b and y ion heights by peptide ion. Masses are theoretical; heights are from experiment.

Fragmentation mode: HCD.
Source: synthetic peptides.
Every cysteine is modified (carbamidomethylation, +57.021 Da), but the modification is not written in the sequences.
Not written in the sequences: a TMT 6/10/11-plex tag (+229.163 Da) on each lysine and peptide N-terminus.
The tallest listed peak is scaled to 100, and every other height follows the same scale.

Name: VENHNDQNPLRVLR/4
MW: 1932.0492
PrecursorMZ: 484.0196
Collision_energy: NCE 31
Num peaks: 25
175.119 13 y(1)
288.203 2 y(2)
329.239 7 b(1)
355.195 22 b(4)++
377.258 7 y(6)++
387.271 5 y(3)
412.217 16 b(5)++
434.280 6 y(7)++
454.585 22 y(11)+++
458.281 27 b(2)
469.730 12 b(6)++
492.599 9 y(12)+++
498.309 51 y(8)++
516.269 2 b(11)+++
533.759 7 b(7)++
549.292 1 b(12)+++
555.823 52 y(9)++
572.324 66 b(3)
586.986 2 b(13)+++
590.781 10 b(8)++
612.844 100 y(10)++
681.373 6 y(11)++
709.383 4 b(4)
738.395 1 y(12)++
802.916 3 y(13)++

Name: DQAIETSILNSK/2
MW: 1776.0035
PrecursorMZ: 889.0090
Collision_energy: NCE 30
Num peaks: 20
345.197 100 b(1)
376.276 89 y(1)
463.308 44 y(2)
473.256 33 b(2)
544.293 56 b(3)
577.351 44 y(3)
657.377 56 b(4)
690.435 44 y(4)
786.419 44 b(5)
803.519 11 y(5)
887.467 22 b(6)
890.551 33 y(6)
974.499 22 b(7)
991.599 44 y(7)
1087.583 22 b(8)
1120.641 44 y(8)
1200.667 22 b(9)
1233.725 22 y(9)
1304.762 11 y(10)
1432.821 22 y(11)

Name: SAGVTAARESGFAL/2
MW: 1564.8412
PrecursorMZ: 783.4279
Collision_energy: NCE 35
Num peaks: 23
132.102 8 y(1)
203.139 29 y(2)
317.202 100 b(1)
350.207 10 y(3)
388.239 56 b(2)
445.261 58 b(3)
472.280 51 b(8)++
536.801 32 b(9)++
544.329 92 b(4)
580.317 15 b(10)++
608.828 25 b(11)++
645.377 58 b(5)
682.362 75 b(12)++
716.414 58 b(6)
717.881 93 b(13)++
779.405 12 y(7)
787.451 58 b(7)
850.442 17 y(8)
921.479 22 y(9)
1022.527 54 y(10)
1121.595 17 y(11)
1178.616 68 y(12)
1249.654 66 y(13)